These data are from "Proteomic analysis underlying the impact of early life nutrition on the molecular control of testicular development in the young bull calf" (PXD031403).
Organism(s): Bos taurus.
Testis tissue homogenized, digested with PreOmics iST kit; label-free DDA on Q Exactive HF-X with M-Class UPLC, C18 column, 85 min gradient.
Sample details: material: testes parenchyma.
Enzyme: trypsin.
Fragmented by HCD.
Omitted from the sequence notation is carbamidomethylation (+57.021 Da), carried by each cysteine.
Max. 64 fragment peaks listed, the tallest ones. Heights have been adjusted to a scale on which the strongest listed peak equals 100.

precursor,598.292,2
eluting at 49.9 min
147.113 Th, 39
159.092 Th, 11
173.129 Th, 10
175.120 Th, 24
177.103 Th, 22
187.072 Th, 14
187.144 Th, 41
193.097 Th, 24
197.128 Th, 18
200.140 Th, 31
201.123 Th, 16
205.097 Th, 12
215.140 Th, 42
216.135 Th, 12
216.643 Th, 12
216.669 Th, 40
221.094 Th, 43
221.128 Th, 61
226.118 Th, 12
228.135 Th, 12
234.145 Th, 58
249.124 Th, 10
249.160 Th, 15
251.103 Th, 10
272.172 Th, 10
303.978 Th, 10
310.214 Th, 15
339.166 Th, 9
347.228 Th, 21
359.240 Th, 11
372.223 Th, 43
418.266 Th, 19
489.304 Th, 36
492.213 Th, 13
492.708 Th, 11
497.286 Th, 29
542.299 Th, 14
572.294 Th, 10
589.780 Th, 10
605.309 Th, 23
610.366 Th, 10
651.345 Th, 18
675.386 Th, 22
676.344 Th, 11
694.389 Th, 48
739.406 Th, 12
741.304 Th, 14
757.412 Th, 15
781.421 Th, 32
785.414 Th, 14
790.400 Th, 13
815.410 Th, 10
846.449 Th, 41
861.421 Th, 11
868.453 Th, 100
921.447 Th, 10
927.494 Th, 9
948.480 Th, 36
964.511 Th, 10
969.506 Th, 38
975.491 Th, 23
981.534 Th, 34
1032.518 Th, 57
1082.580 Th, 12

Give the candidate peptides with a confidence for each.
YGEGNWAAISK
ID confidence: 99%

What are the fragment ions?
147.113: y1, 159.092: immonium W, 193.097: a2, 216.135: y2-H2O, 221.094: b2, 234.145: y2, 347.228: y3, 418.266: y4, 489.304: y5, 589.780: precursor-NH3++, 675.386: y6, 846.449: y8, 975.491: y9, 1032.518: y10
Looks chimeric with: NLTEELPQPR (2+), giving 175.120: y1, 228.135: b2, 272.172: y2, 497.286: y4, 610.366: y5, 739.406: y6, 868.453: y7, 969.506: y8, 1082.580: y9